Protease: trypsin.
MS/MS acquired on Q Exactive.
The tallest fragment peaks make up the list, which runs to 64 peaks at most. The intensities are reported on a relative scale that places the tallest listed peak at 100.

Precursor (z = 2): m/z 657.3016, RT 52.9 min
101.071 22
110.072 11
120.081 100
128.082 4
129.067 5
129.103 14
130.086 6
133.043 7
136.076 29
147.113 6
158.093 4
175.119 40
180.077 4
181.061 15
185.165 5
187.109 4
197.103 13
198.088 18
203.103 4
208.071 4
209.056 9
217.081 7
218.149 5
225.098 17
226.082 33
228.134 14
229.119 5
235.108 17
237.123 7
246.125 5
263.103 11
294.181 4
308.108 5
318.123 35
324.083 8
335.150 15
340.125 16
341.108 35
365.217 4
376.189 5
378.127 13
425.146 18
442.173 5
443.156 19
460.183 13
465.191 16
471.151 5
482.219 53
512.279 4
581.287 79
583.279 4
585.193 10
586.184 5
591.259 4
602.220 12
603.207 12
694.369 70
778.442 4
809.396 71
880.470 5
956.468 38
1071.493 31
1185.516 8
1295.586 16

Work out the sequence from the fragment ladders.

The precursor sits at m/z 657.3016 with charge 2+, so the neutral mass is 1312.589 Da.

For the y series, read from the C-terminus and start from water plus a proton (19.018):
y1 175.119: +156.101 = R
y2 335.150: +160.031 = C(+57.02)
y3 482.219: +147.069 = F
y4 581.287: +99.068 = V
y5 694.369: +113.082 = L/I
y6 809.396: +115.027 = D
y7 956.468: +147.072 = F
y8 1071.493: +115.025 = D
MH+ minus the last y ion: 242.10 = a gap that fits N + Q (order open)

From these steps alone: [242.10 Da]DFDLVFC(+57.02)R. L = Leu or Ile.

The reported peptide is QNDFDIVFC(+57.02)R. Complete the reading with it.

Gap 242.10 -> QN (242.102)
The whole peptide comes to 1312.587 Da, against 1312.589 measured.

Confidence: high, 99%
Peak assignments: 101.071 [a1], 120.081 [immonium F], 133.043 [immonium C(cam)], 158.093 [y1-NH3], 175.119 [y1], 225.098 [b2-H2O], 226.082 [b2-NH3], 229.119 [internal-DI], 235.108 [internal-DF-CO], 263.103 [internal-DF], 308.108 [internal-FC(+57.02)], 318.123 [y2-NH3], 335.150 [y2], 340.125 [b3-H2O], 341.108 [b3-NH3], 376.189 [internal-FDI], 378.127 [internal-DFD], 465.191 [y3-NH3], 482.219 [y3], 581.287 [y4], 602.220 [b5-H2O], 603.207 [b5-NH3], 694.369 [y5], 809.396 [y6], 956.468 [y7], 1071.493 [y8]